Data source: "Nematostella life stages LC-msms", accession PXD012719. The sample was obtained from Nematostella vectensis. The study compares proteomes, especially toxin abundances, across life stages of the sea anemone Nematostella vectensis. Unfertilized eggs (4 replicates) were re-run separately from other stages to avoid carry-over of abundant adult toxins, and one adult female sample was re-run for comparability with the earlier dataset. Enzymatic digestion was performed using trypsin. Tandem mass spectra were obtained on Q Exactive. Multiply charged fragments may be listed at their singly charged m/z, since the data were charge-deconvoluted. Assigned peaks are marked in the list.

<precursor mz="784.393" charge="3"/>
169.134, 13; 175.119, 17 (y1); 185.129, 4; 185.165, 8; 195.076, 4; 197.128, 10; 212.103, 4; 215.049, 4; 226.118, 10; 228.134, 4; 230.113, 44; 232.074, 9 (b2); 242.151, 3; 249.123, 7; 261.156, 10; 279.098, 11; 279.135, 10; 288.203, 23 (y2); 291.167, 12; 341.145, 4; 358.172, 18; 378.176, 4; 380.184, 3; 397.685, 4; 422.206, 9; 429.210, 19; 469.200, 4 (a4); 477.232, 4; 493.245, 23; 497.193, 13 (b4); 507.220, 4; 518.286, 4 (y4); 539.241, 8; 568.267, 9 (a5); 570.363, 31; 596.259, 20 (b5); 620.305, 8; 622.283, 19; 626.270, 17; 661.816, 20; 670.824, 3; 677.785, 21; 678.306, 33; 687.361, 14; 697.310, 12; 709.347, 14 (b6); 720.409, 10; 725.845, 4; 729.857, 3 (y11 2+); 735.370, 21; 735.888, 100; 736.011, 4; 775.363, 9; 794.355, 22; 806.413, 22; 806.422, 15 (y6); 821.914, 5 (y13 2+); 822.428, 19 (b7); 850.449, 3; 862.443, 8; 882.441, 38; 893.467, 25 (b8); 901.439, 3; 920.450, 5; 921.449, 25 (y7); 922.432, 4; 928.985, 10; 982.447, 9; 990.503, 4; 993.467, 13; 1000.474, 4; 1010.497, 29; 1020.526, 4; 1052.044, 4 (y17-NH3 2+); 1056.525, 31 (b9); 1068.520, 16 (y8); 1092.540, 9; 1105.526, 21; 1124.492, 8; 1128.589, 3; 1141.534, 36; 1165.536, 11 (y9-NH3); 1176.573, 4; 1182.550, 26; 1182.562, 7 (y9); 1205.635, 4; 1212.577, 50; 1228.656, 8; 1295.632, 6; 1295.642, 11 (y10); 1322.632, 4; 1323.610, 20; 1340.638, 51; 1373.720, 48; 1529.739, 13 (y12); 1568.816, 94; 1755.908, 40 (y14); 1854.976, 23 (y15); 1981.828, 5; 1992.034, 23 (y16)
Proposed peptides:
1. AC[Carbamidomethyl]QHVILAYLNFDKC[Carbamidomethyl]TELR (99%)
Formula: C103H163N29O30S2 | Calculated mass: 2350.1562 Da | Backbone bonds with an ion: 15 of 18 | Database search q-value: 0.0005 | Protein: Vitellogenin (NEMVEDRAFT_v1g205229, A7S177) | Location: 577-595 | Neutral mass: 2350.157 Da